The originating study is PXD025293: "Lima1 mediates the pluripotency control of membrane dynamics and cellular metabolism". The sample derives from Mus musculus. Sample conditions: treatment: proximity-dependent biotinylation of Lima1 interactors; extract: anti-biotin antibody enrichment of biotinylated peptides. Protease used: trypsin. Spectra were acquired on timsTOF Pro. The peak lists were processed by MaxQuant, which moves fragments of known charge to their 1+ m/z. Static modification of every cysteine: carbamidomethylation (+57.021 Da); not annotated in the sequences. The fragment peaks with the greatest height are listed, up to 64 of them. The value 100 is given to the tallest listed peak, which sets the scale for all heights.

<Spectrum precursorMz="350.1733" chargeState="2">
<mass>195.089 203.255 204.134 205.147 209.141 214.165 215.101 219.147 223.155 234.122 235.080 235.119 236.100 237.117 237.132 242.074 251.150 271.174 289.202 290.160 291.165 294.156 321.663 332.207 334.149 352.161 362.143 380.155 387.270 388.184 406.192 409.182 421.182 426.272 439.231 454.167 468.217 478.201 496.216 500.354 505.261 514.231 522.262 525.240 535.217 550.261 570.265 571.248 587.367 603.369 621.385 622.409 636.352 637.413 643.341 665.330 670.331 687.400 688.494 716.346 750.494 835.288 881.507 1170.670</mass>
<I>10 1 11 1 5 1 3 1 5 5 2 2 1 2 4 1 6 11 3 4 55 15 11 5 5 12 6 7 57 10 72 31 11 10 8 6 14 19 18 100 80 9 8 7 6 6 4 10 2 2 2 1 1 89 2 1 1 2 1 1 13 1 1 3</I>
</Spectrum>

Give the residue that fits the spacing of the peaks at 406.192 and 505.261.
Peak-to-peak difference 99.069; matches valine (V), residue mass 99.068.

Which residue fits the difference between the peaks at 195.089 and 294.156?
Between the peaks lies a gap of 99.067, matching valine (V), for which the residue mass is 99.068.

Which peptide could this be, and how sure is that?
GHVDSGK
Probability: 0.98
Competing matches: none in contention

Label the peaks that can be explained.
  204.13 y2
  291.17 y3
  406.19 y4
  505.26 y5
  321.66 y6^2
  195.09 b2
  294.16 b3
  409.18 b4
  496.22 b5
  388.18 y4-18
  478.20 b5-18
  468.22 a5
  209.14 int(HV-28)
  215.10 int(VD)
  237.13 int(HV)
  352.16 int(HVD)

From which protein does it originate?
Elongation factor 1-alpha 1 (Eef1a1, P10126), residues 14 to 20 (shared; other genes: 1).